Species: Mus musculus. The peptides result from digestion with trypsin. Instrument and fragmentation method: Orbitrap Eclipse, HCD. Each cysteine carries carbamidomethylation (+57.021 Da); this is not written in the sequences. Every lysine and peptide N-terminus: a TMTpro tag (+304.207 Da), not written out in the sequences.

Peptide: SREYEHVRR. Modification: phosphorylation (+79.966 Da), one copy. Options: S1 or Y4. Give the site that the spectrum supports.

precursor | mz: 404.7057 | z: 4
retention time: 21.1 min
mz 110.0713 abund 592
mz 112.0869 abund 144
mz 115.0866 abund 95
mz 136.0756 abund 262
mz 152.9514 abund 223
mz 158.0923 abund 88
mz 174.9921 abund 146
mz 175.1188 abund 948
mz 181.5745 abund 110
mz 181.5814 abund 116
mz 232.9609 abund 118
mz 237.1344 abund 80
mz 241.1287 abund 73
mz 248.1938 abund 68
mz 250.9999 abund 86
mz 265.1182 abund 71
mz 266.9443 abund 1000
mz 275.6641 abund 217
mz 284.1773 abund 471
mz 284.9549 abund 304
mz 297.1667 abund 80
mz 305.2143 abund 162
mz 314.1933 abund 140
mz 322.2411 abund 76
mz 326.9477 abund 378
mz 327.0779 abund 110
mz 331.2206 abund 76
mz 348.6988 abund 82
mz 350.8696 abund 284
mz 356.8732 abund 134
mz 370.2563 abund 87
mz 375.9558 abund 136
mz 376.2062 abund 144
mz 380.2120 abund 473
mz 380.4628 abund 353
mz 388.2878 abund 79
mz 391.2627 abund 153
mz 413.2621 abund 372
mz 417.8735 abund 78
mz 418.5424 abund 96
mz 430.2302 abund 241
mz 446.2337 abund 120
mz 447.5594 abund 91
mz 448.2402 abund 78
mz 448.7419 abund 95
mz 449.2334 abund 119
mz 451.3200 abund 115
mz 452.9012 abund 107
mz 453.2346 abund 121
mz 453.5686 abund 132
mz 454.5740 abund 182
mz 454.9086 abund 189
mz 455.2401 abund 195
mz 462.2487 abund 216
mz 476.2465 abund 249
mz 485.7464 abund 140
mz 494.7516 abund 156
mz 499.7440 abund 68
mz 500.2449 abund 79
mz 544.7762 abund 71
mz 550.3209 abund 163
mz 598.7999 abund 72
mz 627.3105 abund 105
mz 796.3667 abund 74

The modification resides on S1; written in full, S[Phospho]REYEHVRR. Supporting ion data: y6++ at 430.2302 and y7++ at 494.7516. Fit: S1, not Y4.

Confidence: almost certain, 99%
Peak identities: 175.12: y1+, 331.22: y2+, 284.18: y4++, 348.70: y5++, 430.23: y6++, 494.75: y7++, 158.09: y1-NH3+, 314.19: y2-NH3+, 413.26: y3-NH3+, 550.32: y4-NH3+, 275.66: y4-NH3++, 485.75: y7-H2O++, 476.25: b5-H3PO4++, 544.78: b6-H3PO4++, 380.21: parent-H3PO4++++, 110.07: imm H, 112.09: imm R-NH3, 136.08: imm Y, 305.21: cleaved tag, 380.46: parent-H3PO4++++ M+1